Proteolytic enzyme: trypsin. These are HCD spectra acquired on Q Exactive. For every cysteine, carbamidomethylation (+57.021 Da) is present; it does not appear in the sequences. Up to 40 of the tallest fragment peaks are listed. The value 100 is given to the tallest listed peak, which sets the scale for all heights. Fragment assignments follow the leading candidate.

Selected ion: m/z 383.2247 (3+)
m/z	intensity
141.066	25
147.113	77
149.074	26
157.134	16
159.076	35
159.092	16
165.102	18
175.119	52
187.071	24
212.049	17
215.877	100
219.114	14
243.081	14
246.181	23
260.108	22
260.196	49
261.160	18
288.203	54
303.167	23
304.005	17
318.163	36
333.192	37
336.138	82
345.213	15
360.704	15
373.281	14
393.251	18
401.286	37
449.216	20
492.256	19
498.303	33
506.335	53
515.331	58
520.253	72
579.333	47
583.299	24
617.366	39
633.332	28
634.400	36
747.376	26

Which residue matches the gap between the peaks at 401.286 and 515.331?
A gap of 114.045 fits asparagine (N), residue mass 114.043.

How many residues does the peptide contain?
The peptide has 9 residues.

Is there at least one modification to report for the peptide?
Modifications to report: none.

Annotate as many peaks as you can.
y1 +R (175.119) | y2 +L (288.203) | y3 +I (401.286) | y4 +N (515.331) | b3 +YRE (449.216) | b4 +A (520.253) | b5 +L (633.332) | b6 +N (747.376) | y4-17 (498.303) | a4 (492.256)

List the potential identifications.
  YREALNILR: 0.99

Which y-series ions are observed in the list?
y1, y2, y3 and y4.

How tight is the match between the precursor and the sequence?
The calculated m/z equals 383.2243; accordingly, the error equals +1.2 ppm.

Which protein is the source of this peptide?
MHC class I antigen (A0A7T8G3W5), residues 95 to 103 (not unique: other genes encoding it, 4).

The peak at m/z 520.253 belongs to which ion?
m/z 520.253 is assigned as b4, that is, the first 4 residues (YREA), charge 1+.